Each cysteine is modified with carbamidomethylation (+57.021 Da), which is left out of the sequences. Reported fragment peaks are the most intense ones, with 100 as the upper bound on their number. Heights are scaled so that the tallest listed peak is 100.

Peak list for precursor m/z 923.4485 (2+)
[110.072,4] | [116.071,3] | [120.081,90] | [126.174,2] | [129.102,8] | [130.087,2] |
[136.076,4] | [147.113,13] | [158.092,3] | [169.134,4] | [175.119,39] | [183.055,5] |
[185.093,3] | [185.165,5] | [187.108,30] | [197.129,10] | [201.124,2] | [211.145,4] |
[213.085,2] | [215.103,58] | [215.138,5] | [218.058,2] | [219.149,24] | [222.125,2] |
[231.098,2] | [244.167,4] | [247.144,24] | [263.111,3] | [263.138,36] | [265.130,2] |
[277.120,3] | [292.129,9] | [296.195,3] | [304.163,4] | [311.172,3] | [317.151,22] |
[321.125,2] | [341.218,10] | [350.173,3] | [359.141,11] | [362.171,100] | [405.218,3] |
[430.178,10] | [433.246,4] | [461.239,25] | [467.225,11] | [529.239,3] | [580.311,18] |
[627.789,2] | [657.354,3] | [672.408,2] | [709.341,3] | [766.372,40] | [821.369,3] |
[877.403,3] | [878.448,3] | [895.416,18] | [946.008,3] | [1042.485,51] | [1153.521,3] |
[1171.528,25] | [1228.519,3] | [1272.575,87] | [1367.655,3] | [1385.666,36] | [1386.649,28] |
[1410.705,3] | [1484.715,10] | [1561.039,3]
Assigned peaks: 175.119 (y1 +R), 304.163 (y2 +E), 467.225 (y3 +Y), 580.311 (y4 +L), 766.372 (y6 +GE), 895.416 (y7 +E), 1042.485 (y8 +F), 1171.528 (y9 +E), 1272.575 (y10 +T), 1385.666 (y11 +L), 1484.715 (y12 +V), 215.103 (b2 +DV), 362.171 (b3 +F), 461.239 (b4 +V), 158.092 (y1-NH3), 877.403 (y7-H2O), 1153.521 (y9-H2O), 627.789 (y10-H2O^2+), 1367.655 (y11-H2O), 657.354 (b6-H2O), 187.108 (a2), 433.246 (a4), 197.129 (internal LT-H2O), 213.085 (internal TE-H2O), 215.138 (internal LT), 219.149 (internal VF-CO), 231.098 (internal TE), 247.144 (internal VF), 277.120 (internal EF), 120.081 (imm(F)), 136.076 (imm(Y))
Peptide candidates: {"DVFVLTEFEGELYER": "confident, 99%"}
Formula: C85H124N18O28
Precursor error: -0.4 ppm
Intensity explained: 76%
Bond coverage: 12 of 14
Protein match: SFRICE_006830 (SFRICE_006830, A0A2H1VDF6)
Location: 60-74
Neutral mass: 1844.882 Da
Order not shown by the fragments: D1-V2, G10-E11

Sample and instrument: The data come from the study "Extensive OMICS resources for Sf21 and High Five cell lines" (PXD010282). The study's record names Spodoptera frugiperda and Trichoplusia ni. Conditions of this sample: strain: Sf21; material: cells; extract: tryptic peptides, high pH reversed-phase prefractionated; method: MaxQuant Andromeda peak list, HCD FTMS. Enzyme used for proteolysis: trypsin. Fragment peaks have been charge-reduced to 1+ wherever their charge could be determined.